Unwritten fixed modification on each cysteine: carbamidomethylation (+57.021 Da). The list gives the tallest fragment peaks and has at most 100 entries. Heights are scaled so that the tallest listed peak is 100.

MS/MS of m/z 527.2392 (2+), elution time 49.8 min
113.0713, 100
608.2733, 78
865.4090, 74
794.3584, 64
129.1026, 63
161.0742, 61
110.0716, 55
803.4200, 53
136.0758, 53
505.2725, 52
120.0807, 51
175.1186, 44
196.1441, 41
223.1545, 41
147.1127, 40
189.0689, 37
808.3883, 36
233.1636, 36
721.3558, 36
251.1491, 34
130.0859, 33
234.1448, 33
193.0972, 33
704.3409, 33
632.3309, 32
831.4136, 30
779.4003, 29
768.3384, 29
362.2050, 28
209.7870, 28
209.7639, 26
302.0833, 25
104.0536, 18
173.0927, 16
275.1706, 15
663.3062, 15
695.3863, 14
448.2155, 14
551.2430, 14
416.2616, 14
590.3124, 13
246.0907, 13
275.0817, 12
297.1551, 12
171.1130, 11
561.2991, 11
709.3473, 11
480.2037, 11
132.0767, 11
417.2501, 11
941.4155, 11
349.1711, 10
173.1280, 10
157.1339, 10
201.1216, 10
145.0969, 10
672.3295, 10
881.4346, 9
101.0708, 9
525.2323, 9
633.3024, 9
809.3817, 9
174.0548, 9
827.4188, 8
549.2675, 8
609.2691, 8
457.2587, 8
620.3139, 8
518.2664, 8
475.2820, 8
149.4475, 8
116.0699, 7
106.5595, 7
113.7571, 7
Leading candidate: GMGSLGAMDSK - 0.99
Elemental formula: C41H72N12O16S2; Theoretical neutral mass: 1052.4631 Da; Bonds covered: 8 of 10; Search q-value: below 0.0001; Protein match: Inosine-5'-monophosphate dehydrogenase (guaB, A0A3Q8CZ81); Position in protein: 392-402; Taxon: Liquorilactobacillus hordei; Residues whose order the peaks leave open: G1-M2, A7-M8
Interpreted peaks:
y1+ 147.1127
y2+ 234.1448
y3+ 349.1711
y5+ 551.2430
y6+ 608.2733
y7+ 721.3558
y8+ 808.3883
y9+ 865.4090
b2+ 189.0689
b3+ 246.0907
y1-H2O+ 129.1026
y1-NH3+ 130.0859
a2+ 161.0742
M immonium 104.0536

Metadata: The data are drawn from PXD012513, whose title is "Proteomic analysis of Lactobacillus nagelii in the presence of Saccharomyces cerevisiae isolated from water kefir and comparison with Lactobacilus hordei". Recorded for this sample: organism: Liquorilactobacillus hordei; strain: TMW 1.1822; material: whole culture cells; treatment: none (single culture); time: 10 hour; medium: water kefir medium. Protease used: trypsin. Which instrument and fragmentation? Q Exactive HF and HCD.